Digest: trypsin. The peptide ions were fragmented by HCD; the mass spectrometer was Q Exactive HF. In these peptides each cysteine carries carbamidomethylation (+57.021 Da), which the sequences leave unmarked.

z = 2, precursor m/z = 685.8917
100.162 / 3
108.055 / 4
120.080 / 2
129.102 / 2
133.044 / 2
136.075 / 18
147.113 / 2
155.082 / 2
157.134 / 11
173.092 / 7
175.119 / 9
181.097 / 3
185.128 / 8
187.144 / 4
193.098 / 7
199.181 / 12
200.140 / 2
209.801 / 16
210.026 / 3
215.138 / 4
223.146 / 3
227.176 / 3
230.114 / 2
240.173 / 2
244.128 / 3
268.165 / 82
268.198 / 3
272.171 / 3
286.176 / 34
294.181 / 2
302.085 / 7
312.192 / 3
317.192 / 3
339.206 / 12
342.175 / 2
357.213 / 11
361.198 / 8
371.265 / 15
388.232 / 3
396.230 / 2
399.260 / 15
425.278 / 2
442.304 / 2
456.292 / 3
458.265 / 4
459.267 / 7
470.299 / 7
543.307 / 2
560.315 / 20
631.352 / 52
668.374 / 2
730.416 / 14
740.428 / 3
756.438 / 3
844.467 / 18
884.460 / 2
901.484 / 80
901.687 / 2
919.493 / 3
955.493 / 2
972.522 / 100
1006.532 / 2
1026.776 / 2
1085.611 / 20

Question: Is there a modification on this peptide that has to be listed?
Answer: No.

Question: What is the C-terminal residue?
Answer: Residue: arginine (R).

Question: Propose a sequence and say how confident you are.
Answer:
- ATLIAGNVATAAAAR (almost certain)

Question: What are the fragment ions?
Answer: {"y11": 972.522, "b3-H2O": 268.165, "y10": 901.484, "y7": 631.352, "b3": 286.176, "y6": 560.315, "y12": 1085.611, "y9": 844.467, "a4": 371.265, "b4": 399.260, "y8": 730.416, "internal-LI-CO": 199.181, "internal-IA-CO": 157.134, "y1": 175.119, "internal-IA": 185.128, "b2": 173.092, "y5": 459.267, "b5": 470.299, "internal-TL": 215.138, "internal-TL-CO": 187.144, "y4": 388.232, "y3": 317.192, "internal-LI": 227.176, "internal-ATA": 244.128, "b8": 740.428, "internal-AGNV": 342.175, "y10-NH3": 884.460, "b2-H2O": 155.082, "y11-NH3": 955.493, "a5": 442.304, "y12++": 543.307}

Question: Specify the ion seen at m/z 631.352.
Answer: m/z: 631.352 | Ion: y7 | Description: the last 7 residues (ATAAAAR), charge 1+